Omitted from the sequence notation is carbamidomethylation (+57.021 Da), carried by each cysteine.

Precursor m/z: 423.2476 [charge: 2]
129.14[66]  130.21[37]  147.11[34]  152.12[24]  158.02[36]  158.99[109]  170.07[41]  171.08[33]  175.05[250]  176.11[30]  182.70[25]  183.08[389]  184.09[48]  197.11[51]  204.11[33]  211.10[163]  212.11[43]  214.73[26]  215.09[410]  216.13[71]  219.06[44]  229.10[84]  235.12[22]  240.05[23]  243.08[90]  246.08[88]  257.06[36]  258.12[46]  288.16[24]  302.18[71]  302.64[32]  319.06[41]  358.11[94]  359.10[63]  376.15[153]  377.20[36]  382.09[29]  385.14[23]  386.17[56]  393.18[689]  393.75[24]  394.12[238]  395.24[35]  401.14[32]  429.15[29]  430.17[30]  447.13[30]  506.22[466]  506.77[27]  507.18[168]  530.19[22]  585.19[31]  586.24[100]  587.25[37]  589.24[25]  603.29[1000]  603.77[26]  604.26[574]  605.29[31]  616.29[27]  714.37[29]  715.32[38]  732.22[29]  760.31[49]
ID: LEPIFAR
Match confidence: 0.99
Competing matches: n/a
Backbone bonds with an ion: 5 of 6
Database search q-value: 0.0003
Organism: Trichodesmium erythraeum
Precursor neutral mass: 844.481 Da
Order not fixed by the main ion series: L1-E2
Peak assignments:
- y1-NH3, 158.02
- y1, 175.05
- a2, 215.09
- y2-NH3, 229.10
- b2, 243.08
- y2, 246.08
- y3-NH3, 376.15
- y3-NH3 M+1, 377.20
- y3, 393.18
- y4, 506.22
- y5-NH3, 586.24
- y5-NH3 M+1, 587.25
- y5, 603.29
- y6-H2O, 714.37
- y6-NH3, 715.32

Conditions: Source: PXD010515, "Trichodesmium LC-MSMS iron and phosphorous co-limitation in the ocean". The sample was obtained from Trichodesmium erythraeum IMS101. Conditions of this sample: strain: IMS101. Proteins were proteolysed with trypsin. The mass spectrometer was Orbitrap Fusion. The fragment scans are low resolution (about ±0.5 m/z).